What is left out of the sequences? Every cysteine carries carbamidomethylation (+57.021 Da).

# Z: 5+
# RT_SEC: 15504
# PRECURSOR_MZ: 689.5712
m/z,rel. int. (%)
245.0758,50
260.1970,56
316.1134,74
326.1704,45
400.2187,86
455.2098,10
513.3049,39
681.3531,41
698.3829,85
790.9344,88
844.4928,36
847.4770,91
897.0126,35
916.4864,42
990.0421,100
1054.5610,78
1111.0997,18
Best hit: LTNAIGQPLDEALEGEVLSIVHHYPMIKDLK (strong)
Modified residues: none
Error: +0.8 ppm
Share of listed intensity explained: 96%
Protein's organism: Pseudomonas putida
Precursor neutral mass: 3442.820 Da
Order not fixed by the main ion series: L1-A4, G6-Q7, P8-A12, G15-E16, S19-Y24, P25-D29, L30-K31
Fragment annotation:
y2: 260.1970
y7: 844.4928
y13++: 790.9344
y14++: 847.4770
y15++: 897.0126
y17++: 990.0421
y18++: 1054.5610
y19++: 1111.0997
b4: 400.2187
b5: 513.3049
b7: 698.3829
b7-NH3: 681.3531
internal DE: 245.0758
internal DEA: 316.1134
internal PLD: 326.1704
internal PLDE: 455.2098

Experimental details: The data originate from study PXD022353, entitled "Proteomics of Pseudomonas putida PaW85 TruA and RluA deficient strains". Taxonomy: Pseudomonas putida KT2440. Proteolysis was carried out with trypsin. Acquired on LTQ Orbitrap XL.